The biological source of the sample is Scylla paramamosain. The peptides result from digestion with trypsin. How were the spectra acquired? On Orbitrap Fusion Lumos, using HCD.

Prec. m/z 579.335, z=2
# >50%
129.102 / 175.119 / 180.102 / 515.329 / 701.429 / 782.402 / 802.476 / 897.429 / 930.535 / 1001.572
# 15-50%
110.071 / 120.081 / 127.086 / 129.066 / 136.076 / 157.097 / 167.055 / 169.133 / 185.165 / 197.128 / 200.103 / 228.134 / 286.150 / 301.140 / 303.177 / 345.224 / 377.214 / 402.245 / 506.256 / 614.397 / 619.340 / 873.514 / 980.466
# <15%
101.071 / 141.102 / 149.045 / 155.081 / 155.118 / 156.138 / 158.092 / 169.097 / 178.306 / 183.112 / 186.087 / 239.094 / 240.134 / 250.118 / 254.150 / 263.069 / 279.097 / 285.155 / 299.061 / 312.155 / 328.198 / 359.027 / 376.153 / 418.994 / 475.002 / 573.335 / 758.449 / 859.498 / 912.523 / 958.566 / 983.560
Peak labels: 129.102 = a2 | 802.476 = y7 | 930.535 = y9 | 701.429 = y6 | 1001.572 = y10 | 175.119 = y1 | 515.329 = y4 | 157.097 = b2 | 614.397 = y5 | 873.514 = y8 | 402.245 = y3 | 286.150 = y2-NH3 | 200.103 = int. AGA | 303.177 = y2 | 228.134 = b3 | 129.066 = int. AG | 158.092 = y1-NH3 | 285.155 = b4 | 912.523 = y9-H2O | 101.071 = Q immonium
Likeliest peptide: GVAGATSVLVQR
Confidence in the match: secure, 99%
Modified residues: none
Protein: V-type proton ATPase subunit H (O3P69_010404, A0AAW0TSM3)
Residues: 17-28